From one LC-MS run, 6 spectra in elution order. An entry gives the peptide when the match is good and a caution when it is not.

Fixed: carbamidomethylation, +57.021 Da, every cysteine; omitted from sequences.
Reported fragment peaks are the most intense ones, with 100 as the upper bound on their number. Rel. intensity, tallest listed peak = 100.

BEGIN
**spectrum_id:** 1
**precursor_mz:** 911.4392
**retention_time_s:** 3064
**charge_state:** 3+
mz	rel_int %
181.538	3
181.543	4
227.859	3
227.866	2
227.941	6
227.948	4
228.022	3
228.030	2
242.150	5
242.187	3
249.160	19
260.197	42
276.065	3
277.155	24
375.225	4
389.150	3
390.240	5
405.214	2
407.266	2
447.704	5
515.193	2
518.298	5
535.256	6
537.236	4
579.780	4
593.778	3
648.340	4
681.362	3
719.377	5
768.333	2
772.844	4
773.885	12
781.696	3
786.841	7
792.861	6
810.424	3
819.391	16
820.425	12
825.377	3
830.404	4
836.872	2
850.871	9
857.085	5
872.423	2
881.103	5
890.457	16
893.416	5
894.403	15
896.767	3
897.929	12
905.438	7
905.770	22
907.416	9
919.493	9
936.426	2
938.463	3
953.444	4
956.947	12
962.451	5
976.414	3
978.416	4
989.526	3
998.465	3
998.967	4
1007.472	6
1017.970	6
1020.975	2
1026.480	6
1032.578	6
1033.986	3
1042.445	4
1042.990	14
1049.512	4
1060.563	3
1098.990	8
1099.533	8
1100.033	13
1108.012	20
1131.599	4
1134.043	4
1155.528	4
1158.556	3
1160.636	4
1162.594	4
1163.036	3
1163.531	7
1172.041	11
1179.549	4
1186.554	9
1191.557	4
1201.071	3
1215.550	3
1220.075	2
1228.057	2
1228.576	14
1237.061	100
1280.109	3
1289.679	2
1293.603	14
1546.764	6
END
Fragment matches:
| m/z | ion |
|---|---|
| 242.150 | int LQ |
| 242.187 | y2-H2O |
| 249.160 | a2 |
| 260.197 | y2 |
| 276.065 | int CD |
| 277.155 | b2 |
| 375.225 | y3 |
| 389.150 | int LCD |
| 390.240 | b3 |
| 405.214 | int LQY |
| 515.193 | int PCEQ |
| 518.298 | b4 |
| 535.256 | y4 |
| 648.340 | y5 |
| 681.362 | b5 |
| 719.377 | y6 |
| 773.885 | y13++ |
| 781.696 | y19+++ |
| 819.391 | y20+++ |
| 820.425 | y7 |
| 857.085 | y21+++ |
| 905.438 | p-H2O+++ |
| 905.770 | p-NH3+++ |
| 919.493 | y8 |
| 953.444 | y16-H2O++ |
| 962.451 | y16++ |
| 976.414 | b7 |
| 1017.970 | y17-NH3++ |
| 1026.480 | y17++ |
| 1032.578 | y9 |
| 1108.012 | y18++ |
| 1158.556 | a9 |
| 1160.636 | y10 |
| 1163.036 | y19-H2O++ |
| 1163.531 | y19-NH3++ |
| 1172.041 | y19++ |
| 1186.554 | b9 |
| 1220.075 | y20-NH3++ |
| 1228.576 | y20++ |
| 1289.679 | y11 |
| 1546.764 | y13 |
Leading candidate: YLLQYQEPIPCEQLVTALCDIK with a calcium ion in place of two protons (+37.947 Da); the site is not settled (0.90)

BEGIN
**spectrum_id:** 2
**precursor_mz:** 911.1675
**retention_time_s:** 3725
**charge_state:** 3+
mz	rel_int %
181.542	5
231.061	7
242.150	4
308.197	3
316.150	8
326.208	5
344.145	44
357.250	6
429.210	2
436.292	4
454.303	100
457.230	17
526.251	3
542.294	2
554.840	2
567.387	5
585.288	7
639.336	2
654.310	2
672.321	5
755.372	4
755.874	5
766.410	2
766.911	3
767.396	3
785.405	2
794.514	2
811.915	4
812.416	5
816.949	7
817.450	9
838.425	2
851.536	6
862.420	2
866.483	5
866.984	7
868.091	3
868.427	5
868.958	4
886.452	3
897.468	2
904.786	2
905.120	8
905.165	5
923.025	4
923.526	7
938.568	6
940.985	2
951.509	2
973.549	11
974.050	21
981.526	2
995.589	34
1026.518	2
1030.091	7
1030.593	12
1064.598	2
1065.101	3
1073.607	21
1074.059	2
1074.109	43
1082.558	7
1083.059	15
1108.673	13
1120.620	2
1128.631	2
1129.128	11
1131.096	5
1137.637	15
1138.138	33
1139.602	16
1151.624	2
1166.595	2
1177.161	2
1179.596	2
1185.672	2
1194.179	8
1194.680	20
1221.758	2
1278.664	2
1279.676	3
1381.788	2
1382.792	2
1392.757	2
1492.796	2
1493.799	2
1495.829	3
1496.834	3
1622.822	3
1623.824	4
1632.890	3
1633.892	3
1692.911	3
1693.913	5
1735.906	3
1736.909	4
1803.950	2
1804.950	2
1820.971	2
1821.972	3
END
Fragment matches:
| m/z | ion |
|---|---|
| 231.061 | b2 |
| 242.150 | int LQ |
| 308.197 | int LPP |
| 316.150 | a3 |
| 344.145 | b3 |
| 357.250 | y3 |
| 436.292 | y4-H2O |
| 454.303 | y4 |
| 457.230 | b4 |
| 554.840 | y11++ |
| 567.387 | y5 |
| 585.288 | b5 |
| 654.310 | b6-H2O |
| 672.321 | b6 |
| 755.372 | b13++ |
| 755.874 | b13++ isotope |
| 767.396 | b7-H2O |
| 785.405 | b7 |
| 794.514 | y7 |
| 811.915 | b14++ |
| 812.416 | b14++ isotope |
| 816.949 | y15++ |
| 817.450 | y15++ isotope |
| 851.536 | y8 |
| 866.483 | y16++ |
| 866.984 | y16++ isotope |
| 886.452 | b8 |
| 905.165 | p-NH3+++ |
| 923.025 | y17++ |
| 923.526 | y17++ isotope |
| 938.568 | y9 |
| 973.549 | y18++ |
| 974.050 | y18++ isotope |
| 981.526 | b9-H2O |
| 995.589 | y10 |
| 1030.091 | y19++ |
| 1030.593 | y19++ isotope |
| 1064.598 | y20-H2O++ |
| 1065.101 | y20-NH3++ |
| 1073.607 | y20++ |
| 1074.109 | y20++ isotope |
| 1082.558 | b20++ |
| 1083.059 | b20++ isotope |
| 1108.673 | y11 |
| 1128.631 | y21-H2O++ |
| 1129.128 | y21-NH3++ |
| 1137.637 | y21++ |
| 1138.138 | y21++ isotope |
| 1185.672 | y22-NH3++ |
| 1194.179 | y22++ |
| 1194.680 | y22++ isotope |
| 1221.758 | y12 |
| 1381.788 | y13 |
| 1382.792 | y13 isotope |
| 1495.829 | y14 |
| 1496.834 | y14 isotope |
| 1622.822 | b14 |
| 1623.824 | b14 isotope |
| 1632.890 | y15 |
| 1633.892 | y15 isotope |
| 1735.906 | b15 |
| 1736.909 | b15 isotope |
Leading candidate: DDILQSLTIVHNCLIGSGNLLPPLK picked at isotope +1 (0.99)
Mods: only the fixed ones | Formula: C121H204N32O37S | Share of listed intensity explained: 84%

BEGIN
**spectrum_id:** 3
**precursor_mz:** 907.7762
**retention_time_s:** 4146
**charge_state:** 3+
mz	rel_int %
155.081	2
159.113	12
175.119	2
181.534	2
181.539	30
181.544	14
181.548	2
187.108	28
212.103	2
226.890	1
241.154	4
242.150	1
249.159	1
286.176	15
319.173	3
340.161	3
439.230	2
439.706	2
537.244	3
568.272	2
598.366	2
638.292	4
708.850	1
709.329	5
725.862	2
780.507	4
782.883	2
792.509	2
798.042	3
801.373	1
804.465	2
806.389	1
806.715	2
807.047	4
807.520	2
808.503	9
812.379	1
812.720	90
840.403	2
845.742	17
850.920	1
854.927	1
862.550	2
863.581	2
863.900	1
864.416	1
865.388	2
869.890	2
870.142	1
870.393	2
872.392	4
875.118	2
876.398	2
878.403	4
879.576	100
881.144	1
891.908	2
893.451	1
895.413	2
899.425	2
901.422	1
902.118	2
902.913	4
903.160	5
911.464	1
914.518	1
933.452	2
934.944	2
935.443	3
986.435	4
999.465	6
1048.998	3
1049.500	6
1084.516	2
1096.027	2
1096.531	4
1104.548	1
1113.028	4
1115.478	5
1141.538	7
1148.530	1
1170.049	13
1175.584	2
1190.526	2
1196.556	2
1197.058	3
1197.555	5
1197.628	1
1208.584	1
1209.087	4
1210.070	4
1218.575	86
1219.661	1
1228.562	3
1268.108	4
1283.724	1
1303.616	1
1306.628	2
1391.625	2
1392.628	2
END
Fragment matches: none
Leading candidate: not identified

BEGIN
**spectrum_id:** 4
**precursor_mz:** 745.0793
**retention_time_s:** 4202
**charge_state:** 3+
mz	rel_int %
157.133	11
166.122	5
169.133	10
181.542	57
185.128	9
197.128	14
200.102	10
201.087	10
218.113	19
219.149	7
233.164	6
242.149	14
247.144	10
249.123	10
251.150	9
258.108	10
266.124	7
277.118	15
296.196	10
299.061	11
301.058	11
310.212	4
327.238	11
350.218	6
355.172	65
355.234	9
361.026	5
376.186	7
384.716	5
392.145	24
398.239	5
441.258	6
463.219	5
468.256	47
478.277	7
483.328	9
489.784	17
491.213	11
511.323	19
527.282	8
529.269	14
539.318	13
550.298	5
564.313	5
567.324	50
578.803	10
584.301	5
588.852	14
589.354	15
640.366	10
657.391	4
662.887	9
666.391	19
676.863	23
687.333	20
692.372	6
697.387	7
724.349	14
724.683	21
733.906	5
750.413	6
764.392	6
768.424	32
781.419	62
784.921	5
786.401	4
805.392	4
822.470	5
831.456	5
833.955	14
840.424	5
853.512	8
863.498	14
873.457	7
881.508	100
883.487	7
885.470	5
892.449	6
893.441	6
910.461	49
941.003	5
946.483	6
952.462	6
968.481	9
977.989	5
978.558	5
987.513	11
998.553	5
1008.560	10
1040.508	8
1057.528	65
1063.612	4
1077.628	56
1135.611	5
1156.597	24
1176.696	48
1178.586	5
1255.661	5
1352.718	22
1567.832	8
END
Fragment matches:
| m/z | ion |
|---|---|
| 157.133 | a2 |
| 169.133 | int PV-CO |
| 185.128 | b2 |
| 197.128 | int PV |
| 200.102 | y2-H2O |
| 201.087 | y2-NH3 |
| 218.113 | y2 |
| 219.149 | int VF-CO |
| 242.149 | b3 |
| 247.144 | int VF |
| 249.123 | int FE-CO |
| 251.150 | int LH |
| 258.108 | int EQ |
| 266.124 | int HQ |
| 277.118 | int FE |
| 296.196 | int PVV |
| 310.212 | int LPV |
| 327.238 | a4 |
| 350.218 | int VLH |
| 355.172 | y3 |
| 355.234 | b4 |
| 376.186 | int VFE |
| 392.145 | int FED |
| 468.256 | y4 |
| 478.277 | int VLHQ |
| 483.328 | a6 |
| 491.213 | int VFED |
| 511.323 | b6 |
| 529.269 | y9++ |
| 550.298 | y5-NH3 |
| 567.324 | y5 |
| 578.803 | y10++ |
| 640.366 | b7 |
| 666.391 | y6 |
| 676.863 | y12++ |
| 687.333 | int PVVFED |
| 750.413 | b8-H2O |
| 764.392 | y7-NH3 |
| 768.424 | b8 |
| 781.419 | y7 |
| 853.512 | a9 |
| 863.498 | b9-H2O |
| 881.508 | b9 |
| 892.449 | y8-H2O |
| 893.441 | y8-NH3 |
| 910.461 | y8 |
| 978.558 | b10 |
| 1008.560 | b19++ |
| 1040.508 | y9-NH3 |
| 1057.528 | y9 |
| 1077.628 | b11 |
| 1156.597 | y10 |
| 1176.696 | b12 |
| 1255.661 | y11 |
| 1352.718 | y12 |
| 1567.832 | b15 |
Leading candidate: ALGLGVEQLPVVFEDVVLHQA (0.99)
Mods: none | Formula: C103H165N25O30 | Share of listed intensity explained: 74%

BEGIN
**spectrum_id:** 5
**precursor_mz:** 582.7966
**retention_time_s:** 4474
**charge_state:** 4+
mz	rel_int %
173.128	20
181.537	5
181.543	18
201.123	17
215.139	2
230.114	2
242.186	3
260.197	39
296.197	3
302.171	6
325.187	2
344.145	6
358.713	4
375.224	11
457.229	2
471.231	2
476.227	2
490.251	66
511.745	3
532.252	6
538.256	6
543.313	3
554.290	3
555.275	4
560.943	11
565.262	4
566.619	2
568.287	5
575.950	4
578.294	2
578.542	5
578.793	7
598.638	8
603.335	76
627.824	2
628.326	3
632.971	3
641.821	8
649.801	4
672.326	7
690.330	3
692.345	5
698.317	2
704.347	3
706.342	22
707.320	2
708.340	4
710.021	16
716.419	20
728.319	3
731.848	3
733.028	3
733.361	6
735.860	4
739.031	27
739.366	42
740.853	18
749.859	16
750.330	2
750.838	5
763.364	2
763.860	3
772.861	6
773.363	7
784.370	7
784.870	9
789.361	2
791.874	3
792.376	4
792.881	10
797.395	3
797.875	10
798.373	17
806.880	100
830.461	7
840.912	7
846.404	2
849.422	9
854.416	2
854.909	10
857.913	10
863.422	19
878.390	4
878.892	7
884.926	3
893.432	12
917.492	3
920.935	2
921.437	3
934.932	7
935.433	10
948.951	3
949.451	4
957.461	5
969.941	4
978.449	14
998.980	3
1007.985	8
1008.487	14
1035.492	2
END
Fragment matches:
| m/z | ion |
|---|---|
| 173.128 | a2 |
| 201.123 | b2 |
| 242.186 | y2-H2O |
| 260.197 | y2 |
| 296.197 | b3-H2O |
| 302.171 | y5++ |
| 344.145 | int LDD |
| 358.713 | y6++ |
| 375.224 | y3 |
| 457.229 | int LLDD |
| 490.251 | y4 |
| 543.313 | b5 |
| 578.294 | p-H2O++++ |
| 578.542 | p-NH3++++ |
| 578.793 | p-NH3++++ isotope |
| 603.335 | y5 |
| 716.419 | y6 |
| 763.860 | y13-H2O++ |
| 772.861 | y13++ |
| 773.363 | y13++ isotope |
| 830.461 | y7 |
| 857.913 | y15++ |
| 884.926 | y16-NH3++ |
| 893.432 | y16++ |
| 917.492 | y8 |
| 948.951 | y17-NH3++ |
| 949.451 | y17-NH3++ isotope |
| 957.461 | y17++ |
| 998.980 | y18-H2O++ |
| 1007.985 | y18++ |
| 1008.487 | y18++ isotope |
Leading candidate: ISLTQAGLEALFESNLLDDLK with a calcium ion in place of two protons (+37.947 Da); the site is not settled (0.90)

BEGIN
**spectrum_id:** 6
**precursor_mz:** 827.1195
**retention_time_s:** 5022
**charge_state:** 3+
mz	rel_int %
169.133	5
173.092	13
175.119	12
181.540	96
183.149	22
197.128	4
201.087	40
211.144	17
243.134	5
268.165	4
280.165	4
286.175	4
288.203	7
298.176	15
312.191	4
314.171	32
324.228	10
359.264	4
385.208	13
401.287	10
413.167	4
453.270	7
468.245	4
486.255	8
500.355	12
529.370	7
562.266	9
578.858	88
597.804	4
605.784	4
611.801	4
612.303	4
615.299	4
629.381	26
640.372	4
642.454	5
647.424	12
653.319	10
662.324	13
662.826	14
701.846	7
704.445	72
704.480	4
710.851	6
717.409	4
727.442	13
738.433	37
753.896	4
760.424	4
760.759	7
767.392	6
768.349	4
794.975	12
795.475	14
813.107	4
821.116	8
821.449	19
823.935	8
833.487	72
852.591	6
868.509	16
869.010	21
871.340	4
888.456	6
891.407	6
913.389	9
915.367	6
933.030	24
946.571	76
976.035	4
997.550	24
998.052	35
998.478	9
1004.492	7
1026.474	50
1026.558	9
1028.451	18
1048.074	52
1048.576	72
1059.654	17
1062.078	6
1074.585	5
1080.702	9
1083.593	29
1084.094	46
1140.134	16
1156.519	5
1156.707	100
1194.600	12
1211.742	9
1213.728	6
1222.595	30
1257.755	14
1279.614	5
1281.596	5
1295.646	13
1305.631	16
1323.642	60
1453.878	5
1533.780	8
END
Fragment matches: none
Leading candidate: not identified

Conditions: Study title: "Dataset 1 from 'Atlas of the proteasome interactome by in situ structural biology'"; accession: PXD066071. Derived from Homo sapiens. Sample details: treatment: in situ SDA crosslinking with UV; fraction: SEC fraction 5. The protein sample was treated with trypsin for digestion. For these measurements the instrument was Orbitrap Eclipse.